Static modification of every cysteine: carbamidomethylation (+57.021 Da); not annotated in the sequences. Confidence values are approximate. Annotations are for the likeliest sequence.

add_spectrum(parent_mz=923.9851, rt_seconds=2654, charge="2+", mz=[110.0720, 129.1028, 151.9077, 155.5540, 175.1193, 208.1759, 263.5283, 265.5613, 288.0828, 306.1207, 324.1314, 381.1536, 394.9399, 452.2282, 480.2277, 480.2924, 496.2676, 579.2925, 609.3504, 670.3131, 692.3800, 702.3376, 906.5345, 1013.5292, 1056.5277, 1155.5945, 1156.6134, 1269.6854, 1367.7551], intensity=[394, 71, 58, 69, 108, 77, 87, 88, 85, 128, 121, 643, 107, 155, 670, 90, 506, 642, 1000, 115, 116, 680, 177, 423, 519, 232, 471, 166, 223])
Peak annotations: [(175.1193, "y1"), (496.2676, "y4"), (609.3504, "y5"), (1056.5277, "y9"), (1155.5945, "y10"), (1367.7551, "y12"), (324.1314, "b3"), (381.1536, "b4"), (480.2277, "b5"), (579.2925, "b6"), (692.3800, "b7"), (306.1207, "b3-18"), (452.2282, "a5"), (110.0720, "imm. H")]
Peptide: DAHGVVIVFNADIPSHR (prob. 0.99)
Chemical formula: C82H127N25O24
Precursor mass error: +3.8 ppm
Explained intensity: 66%
Bonds covered: 9 of 16
Source protein: Intraflagellar transport protein 22 homolog (IFT22, Q9H7X7)
Location: 80-96
Species: Homo sapiens

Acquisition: The specimen is from Homo sapiens. Digestion was done with trypsin. The technique used to fragment the peptides was HCD.